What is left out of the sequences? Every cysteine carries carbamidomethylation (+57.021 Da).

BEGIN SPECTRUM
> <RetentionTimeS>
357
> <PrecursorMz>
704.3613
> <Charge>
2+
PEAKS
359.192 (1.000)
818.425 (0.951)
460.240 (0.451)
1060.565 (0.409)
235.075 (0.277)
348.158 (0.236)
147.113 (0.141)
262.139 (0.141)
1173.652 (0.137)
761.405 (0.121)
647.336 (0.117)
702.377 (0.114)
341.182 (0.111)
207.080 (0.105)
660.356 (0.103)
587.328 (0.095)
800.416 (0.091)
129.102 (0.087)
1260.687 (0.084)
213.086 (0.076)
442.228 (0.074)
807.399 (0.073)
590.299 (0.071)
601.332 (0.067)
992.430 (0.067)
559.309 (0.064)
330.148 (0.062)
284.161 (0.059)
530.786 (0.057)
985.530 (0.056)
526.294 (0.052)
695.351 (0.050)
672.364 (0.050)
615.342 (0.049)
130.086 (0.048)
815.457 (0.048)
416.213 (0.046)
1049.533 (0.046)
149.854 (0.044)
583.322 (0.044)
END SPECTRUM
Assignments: 147.113 [y1], 262.139 [y2], 359.192 [y3], 460.240 [y4], 559.309 [y5], 660.356 [y6], 761.405 [y7], 818.425 [y8], 1060.565 [y9], 530.786 [y9 2+], 1173.652 [y10], 587.328 [y10 2+], 1260.687 [y11], 235.075 [b2], 348.158 [b3], 590.299 [b4], 1049.533 [b9], 129.102 [y1-H2O], 130.086 [y1-NH3], 341.182 [y3-H2O], 442.228 [y4-H2O], 800.416 [y8-H2O], 284.161 [b3-CH4SO], 330.148 [b3-H2O], 583.322 [b5-CH4SO], 985.530 [b9-CH4SO], 207.080 [a2], 672.364 [parent-CH4SO 2+], 695.351 [parent-H2O 2+], 213.086 [internal PD]
Best hit: M(ox)SLK(gg)GTTVTPDK
Match confidence: very high
Also possible: n/a
Share of listed intensity explained: 89% | Bond coverage: 11 of 11

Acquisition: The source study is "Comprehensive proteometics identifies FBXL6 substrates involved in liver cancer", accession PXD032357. The specimen is from Mus musculus. The study asks how FBXL6 overexpression in hepatocytes drives hepatocellular carcinoma by profiling ubiquitinated proteins. Liver tissues were compared: normal liver, tumour-adjacent tissue and HCC tumours from Fbxl6 LSL;Alb-Cre and Alb-Cre mice, with two replicates per tissue group. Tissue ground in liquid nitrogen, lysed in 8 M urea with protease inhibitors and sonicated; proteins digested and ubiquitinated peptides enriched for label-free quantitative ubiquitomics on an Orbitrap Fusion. Conditions of this sample: material: liver tissue; health: hepatocellular carcinoma. Protease for the digest: trypsin. The instrument in this experiment was Orbitrap Fusion; ions were fragmented by HCD.